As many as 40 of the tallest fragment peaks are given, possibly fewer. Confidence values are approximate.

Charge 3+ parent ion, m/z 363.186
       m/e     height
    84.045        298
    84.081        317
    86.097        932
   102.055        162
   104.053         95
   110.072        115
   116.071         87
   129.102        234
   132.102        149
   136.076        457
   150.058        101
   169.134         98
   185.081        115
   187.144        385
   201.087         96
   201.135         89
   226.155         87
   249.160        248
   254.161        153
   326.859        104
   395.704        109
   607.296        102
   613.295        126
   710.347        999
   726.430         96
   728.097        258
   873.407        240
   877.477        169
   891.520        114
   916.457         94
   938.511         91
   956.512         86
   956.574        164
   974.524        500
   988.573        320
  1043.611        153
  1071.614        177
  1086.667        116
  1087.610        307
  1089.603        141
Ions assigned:
m/z 613.295: y5
m/z 710.347: y6 +P
m/z 873.407: y7 +Y
m/z 201.087: y2-H2O
m/z 187.144: a2
m/z 84.045: immonium E-H2O
m/z 84.081: immonium K-NH3
m/z 86.097: immonium L/I
m/z 102.055: immonium E
m/z 110.072: immonium H
m/z 136.076: immonium Y
Ranking: {"TLYPKEHEA": "90%"}
PTMs: none; Share of listed intensity explained: 48%; Bonds covered: 3 of 8; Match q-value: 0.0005; Source protein: Complement C1r subcomponent (C1R, P00736); Protein positions: 503-511; Species: Homo sapiens; Neutral mass: 1086.536 Da

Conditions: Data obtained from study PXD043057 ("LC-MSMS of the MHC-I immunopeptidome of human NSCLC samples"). Source species: Homo sapiens. Sample conditions: material: lung tumor tissue; clinical group: non-small cell lung carcinoma; extract: MHC class I immunoprecipitation (W6/32), eluted peptides. Protease: none. Instrument: orbitrap.